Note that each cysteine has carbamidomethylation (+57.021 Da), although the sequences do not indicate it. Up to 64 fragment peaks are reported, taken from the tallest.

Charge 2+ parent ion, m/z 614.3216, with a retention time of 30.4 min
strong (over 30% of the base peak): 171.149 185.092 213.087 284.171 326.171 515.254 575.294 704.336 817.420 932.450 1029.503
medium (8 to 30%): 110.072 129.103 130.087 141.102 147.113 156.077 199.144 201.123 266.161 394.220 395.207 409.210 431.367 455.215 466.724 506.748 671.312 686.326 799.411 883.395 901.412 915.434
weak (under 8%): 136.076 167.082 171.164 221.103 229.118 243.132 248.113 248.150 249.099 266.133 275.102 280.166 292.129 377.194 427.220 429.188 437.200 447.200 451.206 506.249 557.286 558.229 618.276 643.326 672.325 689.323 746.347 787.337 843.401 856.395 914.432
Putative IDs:
- VVPDLEYQHK (0.99)
Mods: none | Formula: C56H86N14O17 | Matched intensity: 83% | Protein match: HEPACAM family member 2 (HEPACAM2, A8MVW5) | Position in protein: 88-97 | Precursor neutral mass: 1226.629 Da | Order taken from the database: Y7-Q8
Ion assignments: {"y1": 147.113, "y2": 284.171, "y4": 575.294, "y5": 704.336, "y6": 817.420, "y6²⁺": 409.210, "y7": 932.450, "y7²⁺": 466.724, "y8": 1029.503, "y8²⁺": 515.254, "b2": 199.144, "y1-H2O": 129.103, "y1-NH3": 130.087, "y2-H2O": 266.161, "y3-H2O": 394.220, "y3-NH3": 395.207, "y4-H2O": 557.286, "y5-H2O": 686.326, "y6-H2O": 799.411, "y7-H2O": 914.432, "y8-H2O²⁺": 506.249, "a2": 171.149, "int PD-CO": 185.092, "int DL-CO": 201.123, "int PD": 213.087, "int DL": 229.118, "int LE": 243.132, "int YQ": 292.129, "int PDL": 326.171, "int YQH": 429.188, "int PDLE": 455.215, "int EYQH": 558.229, "int PDLEY": 618.276, "H immonium": 110.072, "Y immonium": 136.076}

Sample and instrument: Sample from Homo sapiens. Fragmentation was done with HCD.